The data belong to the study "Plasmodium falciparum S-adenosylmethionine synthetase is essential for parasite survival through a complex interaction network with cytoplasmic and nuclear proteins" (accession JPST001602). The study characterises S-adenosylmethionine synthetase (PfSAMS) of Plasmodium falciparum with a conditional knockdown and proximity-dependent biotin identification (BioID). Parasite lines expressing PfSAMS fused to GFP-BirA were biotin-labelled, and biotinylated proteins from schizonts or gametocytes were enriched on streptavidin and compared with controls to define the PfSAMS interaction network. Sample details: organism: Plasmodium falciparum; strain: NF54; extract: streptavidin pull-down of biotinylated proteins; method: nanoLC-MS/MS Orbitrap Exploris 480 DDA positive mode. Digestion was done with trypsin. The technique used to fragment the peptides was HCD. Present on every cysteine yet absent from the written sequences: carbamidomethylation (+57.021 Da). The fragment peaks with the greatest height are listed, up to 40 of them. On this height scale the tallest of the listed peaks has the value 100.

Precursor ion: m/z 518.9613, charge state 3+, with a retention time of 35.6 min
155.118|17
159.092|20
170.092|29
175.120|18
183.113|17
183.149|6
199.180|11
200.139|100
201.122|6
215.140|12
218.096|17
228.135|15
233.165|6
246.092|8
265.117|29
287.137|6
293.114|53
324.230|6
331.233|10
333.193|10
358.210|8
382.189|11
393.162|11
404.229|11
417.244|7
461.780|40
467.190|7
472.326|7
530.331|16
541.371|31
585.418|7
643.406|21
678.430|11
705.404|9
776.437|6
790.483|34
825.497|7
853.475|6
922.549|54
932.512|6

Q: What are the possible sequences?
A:
  NIYEIPFHPILAK: 99%

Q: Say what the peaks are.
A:
- a2, 200.139
- y8, 922.549
- y8 2+, 461.780
- y5, 541.371
- b2, 228.135
- int. PFH, 382.189
- y6, 678.430
- y3, 331.233
- int. PFHPIL, 705.404
- int. IPF, 358.210
- y7, 825.497
- int. PIL, 324.230
- y2-NH3, 201.122

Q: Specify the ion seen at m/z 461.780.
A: Peak at m/z 461.780, assigned y8 2+: the last 8 residues (PFHPILAK), charge 2+.

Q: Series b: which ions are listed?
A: b2.